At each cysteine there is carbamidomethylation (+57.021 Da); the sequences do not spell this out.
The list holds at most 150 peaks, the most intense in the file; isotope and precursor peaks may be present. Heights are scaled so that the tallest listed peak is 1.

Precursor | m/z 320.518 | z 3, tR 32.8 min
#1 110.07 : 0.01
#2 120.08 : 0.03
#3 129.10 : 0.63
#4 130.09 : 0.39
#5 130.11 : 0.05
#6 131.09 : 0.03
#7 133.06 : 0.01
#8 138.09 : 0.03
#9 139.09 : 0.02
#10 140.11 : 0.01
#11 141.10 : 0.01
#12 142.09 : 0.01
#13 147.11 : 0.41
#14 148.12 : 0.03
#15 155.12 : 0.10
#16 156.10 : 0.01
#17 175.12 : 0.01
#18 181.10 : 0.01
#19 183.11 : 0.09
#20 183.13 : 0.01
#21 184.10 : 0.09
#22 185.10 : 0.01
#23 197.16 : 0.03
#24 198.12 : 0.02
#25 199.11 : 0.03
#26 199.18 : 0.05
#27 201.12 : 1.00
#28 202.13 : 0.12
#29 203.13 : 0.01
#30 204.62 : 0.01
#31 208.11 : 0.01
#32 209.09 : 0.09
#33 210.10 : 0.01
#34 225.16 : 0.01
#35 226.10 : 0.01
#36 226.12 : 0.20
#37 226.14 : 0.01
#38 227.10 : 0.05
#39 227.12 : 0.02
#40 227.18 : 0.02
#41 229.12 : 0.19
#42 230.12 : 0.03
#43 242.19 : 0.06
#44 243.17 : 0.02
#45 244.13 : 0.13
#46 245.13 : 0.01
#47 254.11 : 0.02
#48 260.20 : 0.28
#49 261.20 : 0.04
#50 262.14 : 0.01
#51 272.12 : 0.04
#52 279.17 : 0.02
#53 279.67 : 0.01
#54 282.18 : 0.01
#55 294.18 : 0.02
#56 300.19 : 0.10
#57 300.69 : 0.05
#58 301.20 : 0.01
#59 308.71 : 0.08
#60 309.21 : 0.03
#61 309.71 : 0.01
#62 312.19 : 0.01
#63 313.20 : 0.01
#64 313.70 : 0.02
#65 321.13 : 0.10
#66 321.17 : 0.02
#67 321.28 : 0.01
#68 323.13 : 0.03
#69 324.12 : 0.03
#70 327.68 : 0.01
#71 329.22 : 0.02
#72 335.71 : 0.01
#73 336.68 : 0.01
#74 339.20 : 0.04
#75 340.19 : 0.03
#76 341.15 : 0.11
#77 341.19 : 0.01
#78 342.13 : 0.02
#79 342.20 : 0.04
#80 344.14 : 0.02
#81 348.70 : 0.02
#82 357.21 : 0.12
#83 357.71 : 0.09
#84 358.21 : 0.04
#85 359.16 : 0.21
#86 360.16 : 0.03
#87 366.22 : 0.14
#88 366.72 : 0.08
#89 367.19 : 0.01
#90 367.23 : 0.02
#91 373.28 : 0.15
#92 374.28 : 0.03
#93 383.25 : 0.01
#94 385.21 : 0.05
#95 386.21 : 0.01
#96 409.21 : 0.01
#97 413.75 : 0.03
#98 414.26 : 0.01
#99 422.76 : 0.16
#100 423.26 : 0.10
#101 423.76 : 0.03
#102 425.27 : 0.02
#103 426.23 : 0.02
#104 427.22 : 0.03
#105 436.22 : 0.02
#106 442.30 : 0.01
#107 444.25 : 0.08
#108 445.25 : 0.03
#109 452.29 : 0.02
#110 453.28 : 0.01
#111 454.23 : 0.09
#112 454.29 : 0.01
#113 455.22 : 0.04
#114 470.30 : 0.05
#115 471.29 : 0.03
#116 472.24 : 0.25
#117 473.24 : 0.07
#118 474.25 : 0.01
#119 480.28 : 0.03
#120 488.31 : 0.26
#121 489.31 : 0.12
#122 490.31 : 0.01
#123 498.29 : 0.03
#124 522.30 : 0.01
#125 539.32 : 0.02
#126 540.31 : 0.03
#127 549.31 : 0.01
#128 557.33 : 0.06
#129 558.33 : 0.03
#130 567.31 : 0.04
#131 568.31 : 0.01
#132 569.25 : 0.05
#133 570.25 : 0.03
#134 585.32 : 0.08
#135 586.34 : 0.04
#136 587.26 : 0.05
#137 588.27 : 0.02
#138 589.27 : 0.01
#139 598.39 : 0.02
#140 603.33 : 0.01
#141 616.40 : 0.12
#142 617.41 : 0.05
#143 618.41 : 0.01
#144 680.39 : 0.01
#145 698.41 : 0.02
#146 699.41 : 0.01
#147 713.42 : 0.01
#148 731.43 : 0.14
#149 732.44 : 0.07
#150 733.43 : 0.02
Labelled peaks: a2 at 201.12, y1-H2O at 129.10, y1 at 147.11, y1-NH3 at 130.09, y2 at 260.20, y4 at 488.31, b4 at 472.24, DKD internal at 359.16, b2 at 229.12, y7^2+ at 422.76, y3 at 373.28, y6 at 731.43, y6^2+ at 366.22, DK internal at 244.13, y6-H2O^2+ at 357.21, y4 isotope at 489.31, a2 isotope at 202.13, y5 at 616.40, y7^2+ isotope at 423.26, y5-NH3^2+ at 300.19, b4-H2O at 454.23, y6-NH3^2+ at 357.71, a4 at 444.25, y5^2+ at 308.71, y6^2+ isotope at 366.72, b4 isotope at 473.24, y6 isotope at 732.44, y2-H2O at 242.19, y4-H2O at 470.30, y1-H2O isotope at 130.11, y5-NH3^2+ isotope at 300.69, y5 isotope at 617.41, b5 at 587.26, IL-CO internal at 199.18, b5-H2O at 569.25, DIL internal at 342.20, y2 isotope at 261.20, y6-NH3^2+ isotope at 358.21, y5^2+ isotope at 309.21, y7^2+ 2nd isotope at 423.76, y3 isotope at 374.28, b2 isotope at 230.12, b5-H2O isotope at 570.25, y1-NH3 isotope at 131.09, y7-H2O^2+ at 413.75, y1 isotope at 148.12, a4 isotope at 445.25, DKD internal isotope at 360.16, y6 2nd isotope at 733.43, b3 at 344.14, y2-NH3 at 243.17, IL internal at 227.18, y5-H2O at 598.39, y6-H2O at 713.42, b4 2nd isotope at 474.25, DK internal isotope at 245.13, y4 2nd isotope at 490.31, y7-H2O^2+ isotope at 414.26, y5 2nd isotope at 618.41, y7^3+ at 282.18, y5-NH3^2+ 2nd isotope at 301.20, a2 2nd isotope at 203.13, y5^2+ 2nd isotope at 309.71
Interpretation: N(+0.98)LDKDILK
ID confidence: 99%
PTMs: deamidation on N1
Formula: C42H74N10O15
Monoisotopic mass: 958.5335 Da
Share of listed intensity explained: 74%
Bond coverage: 7 of 7
Observed mass: 958.532 Da
Residues whose order the peaks leave open: none

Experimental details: This sample is of Homo sapiens origin. Cleavage enzyme: trypsin. The peptide ions were fragmented by HCD.